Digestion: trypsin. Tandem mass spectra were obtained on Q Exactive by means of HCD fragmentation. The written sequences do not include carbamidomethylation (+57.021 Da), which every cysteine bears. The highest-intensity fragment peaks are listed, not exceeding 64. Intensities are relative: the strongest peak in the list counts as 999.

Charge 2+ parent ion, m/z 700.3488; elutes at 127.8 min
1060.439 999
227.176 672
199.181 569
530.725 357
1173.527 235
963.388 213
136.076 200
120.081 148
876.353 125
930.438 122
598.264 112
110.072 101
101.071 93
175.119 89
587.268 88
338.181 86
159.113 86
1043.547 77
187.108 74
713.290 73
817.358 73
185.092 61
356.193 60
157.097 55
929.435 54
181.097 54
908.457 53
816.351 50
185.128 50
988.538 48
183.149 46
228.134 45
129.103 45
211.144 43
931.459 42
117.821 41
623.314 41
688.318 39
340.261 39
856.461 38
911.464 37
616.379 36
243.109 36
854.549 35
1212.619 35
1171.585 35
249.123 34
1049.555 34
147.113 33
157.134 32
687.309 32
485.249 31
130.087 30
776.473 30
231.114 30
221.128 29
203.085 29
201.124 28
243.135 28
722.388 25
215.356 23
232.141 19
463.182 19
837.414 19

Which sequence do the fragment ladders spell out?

The precursor ion (m/z 700.3488, charge 2+) has a neutral mass of 1398.683 Da.

Starting from water plus a proton (19.018), the y series reads from the C-terminus:
y1 175.119: +156.101 = R
y2 338.181: +163.062 = Y
y4 598.264: +260.083 = possibly E + M (order not shown)
y5 713.290: +115.026 = D
y6 876.353: +163.063 = Y
y7 963.388: +87.035 = S
y8 1060.439: +97.051 = P
y9 1173.527: +113.088 = L/I
Subtracting the last y ion from MH+: 226.16 = tentatively L/I + L/I

b ions read from the N-terminal end; the starting point is a proton (1.007):
b2 227.176: +226.169 = tentatively L/I + L/I
b3 340.261: +113.085 = L/I

These steps get as far as [226.169 Da]LPSYD[260.083 Da]YR, leaving the gaps open. Read L as L or I.

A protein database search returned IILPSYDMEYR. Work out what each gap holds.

Gap 226.169 -> II (226.168)
Gap 260.083 -> ME (260.083)
Total: 1398.685 Da calculated, 1398.683 Da from the precursor.

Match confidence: very strong
Peak assignments: 136.076 (imm(Y)), 157.097 (internal PS-CO), 175.119 (y1), 183.149 (internal LP-CO), 185.092 (internal PS), 199.181 (a2), 211.144 (internal LP), 227.176 (b2), 338.181 (y2), 340.261 (b3), 463.182 (internal PSYD), 530.725 (y8(2+)), 587.268 (y9(2+)), 598.264 (y4), 713.290 (y5), 876.353 (y6), 963.388 (y7), 1060.439 (y8), 1173.527 (y9)
Likely also present: LNQLLESDYFR, 2+, precursor 699.36. Ions: 228.134 (b2), 356.193 (b3), 485.249 (y3), 687.309 (y5), 816.351 (y6), 929.435 (y7)